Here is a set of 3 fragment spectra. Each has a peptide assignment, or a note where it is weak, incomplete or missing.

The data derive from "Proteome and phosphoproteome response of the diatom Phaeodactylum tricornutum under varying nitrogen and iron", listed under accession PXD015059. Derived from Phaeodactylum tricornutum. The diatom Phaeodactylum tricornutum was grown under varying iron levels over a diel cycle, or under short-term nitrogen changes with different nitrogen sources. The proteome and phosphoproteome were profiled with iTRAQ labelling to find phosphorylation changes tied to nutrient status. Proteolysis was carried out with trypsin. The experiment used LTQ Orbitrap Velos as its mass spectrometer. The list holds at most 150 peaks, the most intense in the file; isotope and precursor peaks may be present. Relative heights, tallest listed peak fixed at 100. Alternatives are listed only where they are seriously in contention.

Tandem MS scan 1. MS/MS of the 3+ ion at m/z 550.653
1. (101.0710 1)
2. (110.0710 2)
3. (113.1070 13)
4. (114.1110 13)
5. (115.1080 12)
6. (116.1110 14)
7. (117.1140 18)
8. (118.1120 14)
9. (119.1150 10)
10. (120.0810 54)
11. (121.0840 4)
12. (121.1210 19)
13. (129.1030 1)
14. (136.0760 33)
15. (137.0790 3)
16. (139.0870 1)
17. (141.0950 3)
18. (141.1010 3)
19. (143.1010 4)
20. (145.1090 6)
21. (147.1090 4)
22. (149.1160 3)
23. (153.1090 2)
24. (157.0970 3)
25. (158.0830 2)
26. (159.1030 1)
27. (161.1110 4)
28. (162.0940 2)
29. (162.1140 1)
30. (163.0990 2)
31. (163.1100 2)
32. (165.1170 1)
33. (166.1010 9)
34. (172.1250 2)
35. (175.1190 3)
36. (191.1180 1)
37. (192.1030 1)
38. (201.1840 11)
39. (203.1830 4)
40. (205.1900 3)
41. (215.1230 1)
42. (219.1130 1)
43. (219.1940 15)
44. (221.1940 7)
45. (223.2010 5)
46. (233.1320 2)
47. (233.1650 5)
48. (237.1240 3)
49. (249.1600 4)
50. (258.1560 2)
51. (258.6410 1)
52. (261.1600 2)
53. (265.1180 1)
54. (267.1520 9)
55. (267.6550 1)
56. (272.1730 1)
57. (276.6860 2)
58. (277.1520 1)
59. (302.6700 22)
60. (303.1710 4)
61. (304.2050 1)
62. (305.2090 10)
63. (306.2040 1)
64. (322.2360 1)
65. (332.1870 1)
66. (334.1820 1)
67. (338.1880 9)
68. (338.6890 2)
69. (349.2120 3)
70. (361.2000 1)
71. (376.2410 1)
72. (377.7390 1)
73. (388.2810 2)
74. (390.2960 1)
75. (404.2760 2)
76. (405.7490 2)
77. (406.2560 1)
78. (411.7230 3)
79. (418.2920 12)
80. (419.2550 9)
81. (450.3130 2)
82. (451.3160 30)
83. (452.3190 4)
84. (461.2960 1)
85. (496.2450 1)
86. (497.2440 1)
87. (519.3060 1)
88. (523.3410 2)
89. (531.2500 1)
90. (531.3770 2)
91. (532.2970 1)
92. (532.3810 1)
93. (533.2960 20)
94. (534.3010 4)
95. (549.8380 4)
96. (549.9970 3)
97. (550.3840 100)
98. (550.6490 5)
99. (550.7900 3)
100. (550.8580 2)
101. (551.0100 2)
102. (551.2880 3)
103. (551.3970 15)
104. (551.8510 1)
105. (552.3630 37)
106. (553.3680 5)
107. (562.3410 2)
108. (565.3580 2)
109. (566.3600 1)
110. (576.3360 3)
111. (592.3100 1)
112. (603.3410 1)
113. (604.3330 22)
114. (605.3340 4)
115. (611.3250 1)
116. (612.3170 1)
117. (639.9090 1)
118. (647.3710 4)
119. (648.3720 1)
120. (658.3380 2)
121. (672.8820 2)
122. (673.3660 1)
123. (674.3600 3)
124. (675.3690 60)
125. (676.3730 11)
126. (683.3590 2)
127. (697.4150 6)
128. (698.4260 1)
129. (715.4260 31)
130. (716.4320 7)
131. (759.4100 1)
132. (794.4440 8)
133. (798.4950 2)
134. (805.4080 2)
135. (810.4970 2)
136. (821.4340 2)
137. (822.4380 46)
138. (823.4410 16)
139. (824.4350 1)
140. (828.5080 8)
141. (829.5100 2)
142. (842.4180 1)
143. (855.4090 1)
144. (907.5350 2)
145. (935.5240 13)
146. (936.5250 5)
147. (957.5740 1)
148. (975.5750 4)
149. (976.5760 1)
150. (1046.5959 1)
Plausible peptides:
* [iTRAQ8plex]-SSEITIYTK[iTRAQ8plex] 30%
* something else 70%
Ions assigned: {"113.1070": "reporter ion", "114.1110": "reporter ion", "115.1080": "reporter ion", "116.1110": "reporter ion", "117.1140": "reporter ion", "118.1120": "reporter ion", "119.1150": "reporter ion", "121.1210": "reporter ion", "136.0760": "immonium Y", "137.0790": "immonium Y+i", "276.6860": "y2^2", "305.2090": "cleaved tag", "349.2120": "y3-H2O^2", "405.7490": "y4-H2O^2", "451.3160": "y1", "452.3190": "y1+i", "552.3630": "y2", "553.3680": "y2+i", "697.4150": "y3-H2O", "715.4260": "y3", "716.4320": "y3+i", "810.4970": "y4-H2O", "828.5080": "y4", "829.5100": "y4+i", "907.5350": "a6", "935.5240": "b6", "936.5250": "b6+i"}

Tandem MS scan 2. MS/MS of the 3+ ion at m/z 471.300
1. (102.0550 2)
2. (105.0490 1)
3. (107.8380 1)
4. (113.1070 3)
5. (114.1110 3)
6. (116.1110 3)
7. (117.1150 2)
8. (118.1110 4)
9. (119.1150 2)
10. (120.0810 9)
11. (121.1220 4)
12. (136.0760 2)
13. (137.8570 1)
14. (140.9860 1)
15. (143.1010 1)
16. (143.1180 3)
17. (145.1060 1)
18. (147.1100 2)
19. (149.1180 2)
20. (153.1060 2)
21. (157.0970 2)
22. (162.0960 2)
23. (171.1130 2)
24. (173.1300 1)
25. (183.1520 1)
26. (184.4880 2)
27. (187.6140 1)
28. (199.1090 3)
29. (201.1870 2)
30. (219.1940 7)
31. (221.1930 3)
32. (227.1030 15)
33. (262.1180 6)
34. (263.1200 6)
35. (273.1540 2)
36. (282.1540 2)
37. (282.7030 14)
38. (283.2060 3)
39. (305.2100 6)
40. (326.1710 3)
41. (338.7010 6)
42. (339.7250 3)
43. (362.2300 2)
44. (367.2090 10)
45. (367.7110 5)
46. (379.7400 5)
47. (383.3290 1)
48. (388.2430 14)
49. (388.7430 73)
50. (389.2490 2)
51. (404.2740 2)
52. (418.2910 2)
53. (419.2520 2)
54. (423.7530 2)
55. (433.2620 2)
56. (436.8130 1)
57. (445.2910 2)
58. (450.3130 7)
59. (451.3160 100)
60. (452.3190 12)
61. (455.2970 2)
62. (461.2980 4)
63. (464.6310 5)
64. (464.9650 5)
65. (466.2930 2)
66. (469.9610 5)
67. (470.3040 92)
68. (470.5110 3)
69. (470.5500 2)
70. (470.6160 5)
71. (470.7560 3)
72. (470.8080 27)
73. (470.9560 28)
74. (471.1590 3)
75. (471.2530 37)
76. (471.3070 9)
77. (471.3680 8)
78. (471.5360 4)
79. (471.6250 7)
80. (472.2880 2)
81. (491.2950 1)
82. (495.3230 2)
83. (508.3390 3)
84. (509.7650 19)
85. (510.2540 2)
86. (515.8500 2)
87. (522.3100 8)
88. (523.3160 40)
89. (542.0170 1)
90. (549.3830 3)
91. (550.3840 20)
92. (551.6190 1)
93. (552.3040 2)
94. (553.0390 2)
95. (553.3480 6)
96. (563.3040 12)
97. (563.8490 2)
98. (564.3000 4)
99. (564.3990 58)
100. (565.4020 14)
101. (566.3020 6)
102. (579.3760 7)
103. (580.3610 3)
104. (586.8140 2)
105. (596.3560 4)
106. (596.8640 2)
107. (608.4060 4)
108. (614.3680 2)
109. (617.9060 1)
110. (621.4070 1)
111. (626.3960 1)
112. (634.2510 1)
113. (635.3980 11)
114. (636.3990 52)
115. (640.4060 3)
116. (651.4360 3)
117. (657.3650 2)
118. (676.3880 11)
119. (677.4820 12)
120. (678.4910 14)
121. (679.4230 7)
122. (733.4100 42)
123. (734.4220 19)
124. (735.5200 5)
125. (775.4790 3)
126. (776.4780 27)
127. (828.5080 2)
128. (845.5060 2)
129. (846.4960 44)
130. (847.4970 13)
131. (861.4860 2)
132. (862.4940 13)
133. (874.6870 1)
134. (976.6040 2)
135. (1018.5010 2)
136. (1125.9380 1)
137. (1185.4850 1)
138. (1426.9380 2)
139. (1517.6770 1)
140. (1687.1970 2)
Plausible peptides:
* [iTRAQ8plex]-AFIPDIK[iTRAQ8plex] 60%
* something else 40%
Ions assigned: {"113.1070": "reporter ion", "114.1110": "reporter ion", "116.1110": "reporter ion", "117.1150": "reporter ion", "118.1110": "reporter ion", "119.1150": "reporter ion", "121.1220": "reporter ion", "282.7030": "y2^2", "283.2060": "y2^2+i", "305.2100": "cleaved tag", "326.1710": "internal IPD", "379.7400": "y4-H2O^2", "388.7430": "y4^2", "451.3160": "y1", "452.3190": "y1+i", "495.3230": "a2", "523.3160": "b2", "564.3990": "y2", "565.4020": "y2+i", "608.4060": "a3", "636.3990": "b3", "679.4230": "y3", "776.4780": "y4"}

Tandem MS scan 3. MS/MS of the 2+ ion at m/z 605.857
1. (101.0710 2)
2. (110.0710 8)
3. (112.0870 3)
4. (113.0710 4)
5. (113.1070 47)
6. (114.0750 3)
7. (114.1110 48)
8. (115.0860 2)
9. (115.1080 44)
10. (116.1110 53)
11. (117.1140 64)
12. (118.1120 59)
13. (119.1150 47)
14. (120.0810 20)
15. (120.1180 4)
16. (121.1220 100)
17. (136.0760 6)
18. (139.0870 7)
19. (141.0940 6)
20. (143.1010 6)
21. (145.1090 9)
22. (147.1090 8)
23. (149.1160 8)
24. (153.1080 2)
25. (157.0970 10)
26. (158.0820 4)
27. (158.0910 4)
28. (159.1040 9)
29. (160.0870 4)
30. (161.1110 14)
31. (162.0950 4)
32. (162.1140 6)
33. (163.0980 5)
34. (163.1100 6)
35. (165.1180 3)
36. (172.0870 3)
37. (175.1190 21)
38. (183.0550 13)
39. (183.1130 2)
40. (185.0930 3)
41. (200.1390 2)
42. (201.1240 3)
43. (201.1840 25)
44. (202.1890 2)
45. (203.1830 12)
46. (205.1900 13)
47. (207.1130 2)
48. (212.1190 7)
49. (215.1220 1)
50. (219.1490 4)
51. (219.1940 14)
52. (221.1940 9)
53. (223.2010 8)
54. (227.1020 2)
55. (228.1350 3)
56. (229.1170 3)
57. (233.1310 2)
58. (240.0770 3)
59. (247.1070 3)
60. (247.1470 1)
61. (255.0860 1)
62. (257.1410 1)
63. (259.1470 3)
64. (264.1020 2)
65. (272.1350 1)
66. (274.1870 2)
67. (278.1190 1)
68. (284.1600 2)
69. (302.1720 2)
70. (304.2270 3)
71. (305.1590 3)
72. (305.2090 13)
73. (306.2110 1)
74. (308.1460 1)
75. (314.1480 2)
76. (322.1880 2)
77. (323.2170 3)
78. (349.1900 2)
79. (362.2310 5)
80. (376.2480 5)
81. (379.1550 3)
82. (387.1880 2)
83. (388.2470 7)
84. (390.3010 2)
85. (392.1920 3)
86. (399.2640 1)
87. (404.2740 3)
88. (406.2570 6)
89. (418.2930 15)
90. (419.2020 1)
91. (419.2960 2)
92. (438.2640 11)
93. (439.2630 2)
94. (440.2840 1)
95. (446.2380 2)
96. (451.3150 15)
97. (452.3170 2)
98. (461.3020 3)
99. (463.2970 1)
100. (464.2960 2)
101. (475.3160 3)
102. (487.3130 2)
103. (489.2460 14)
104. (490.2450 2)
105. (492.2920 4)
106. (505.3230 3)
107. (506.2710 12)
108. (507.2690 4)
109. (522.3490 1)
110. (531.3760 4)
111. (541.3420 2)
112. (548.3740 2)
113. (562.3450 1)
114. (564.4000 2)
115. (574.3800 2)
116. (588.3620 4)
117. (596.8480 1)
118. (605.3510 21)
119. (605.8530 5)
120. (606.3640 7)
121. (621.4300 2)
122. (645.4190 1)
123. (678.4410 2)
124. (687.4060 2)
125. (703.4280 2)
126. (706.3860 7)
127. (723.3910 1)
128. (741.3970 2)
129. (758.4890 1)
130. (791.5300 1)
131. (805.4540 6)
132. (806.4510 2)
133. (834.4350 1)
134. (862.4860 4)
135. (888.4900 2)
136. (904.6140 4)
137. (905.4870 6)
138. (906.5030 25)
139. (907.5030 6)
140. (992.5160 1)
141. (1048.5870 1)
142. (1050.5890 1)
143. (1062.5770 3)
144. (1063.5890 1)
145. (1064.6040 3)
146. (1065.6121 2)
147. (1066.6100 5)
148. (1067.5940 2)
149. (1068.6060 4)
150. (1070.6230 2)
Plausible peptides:
* [iTRAQ8plex]-TVTVPSFR 55%
* something else 45%
Ions assigned: {"112.0870": "immonium R-NH3", "113.1070": "reporter ion", "114.1110": "reporter ion", "115.1080": "reporter ion", "116.1110": "reporter ion", "117.1140": "reporter ion", "118.1120": "reporter ion", "119.1150": "reporter ion", "120.1180": "reporter ion", "121.1220": "reporter ion", "158.0910": "y1-NH3", "175.1190": "y1", "305.1590": "y2-NH3", "305.2090": "cleaved tag", "306.2110": "cleaved tag+i", "322.1880": "y2", "392.1920": "y3-NH3", "406.2570": "b1", "487.3130": "b2-H2O", "489.2460": "y4-NH3", "490.2450": "y4-NH3+i", "505.3230": "b2", "506.2710": "y4", "588.3620": "b3-H2O", "596.8480": "prec-H2O^2", "605.8530": "prec^2", "706.3860": "y6", "805.4540": "y7", "806.4510": "y7+i"}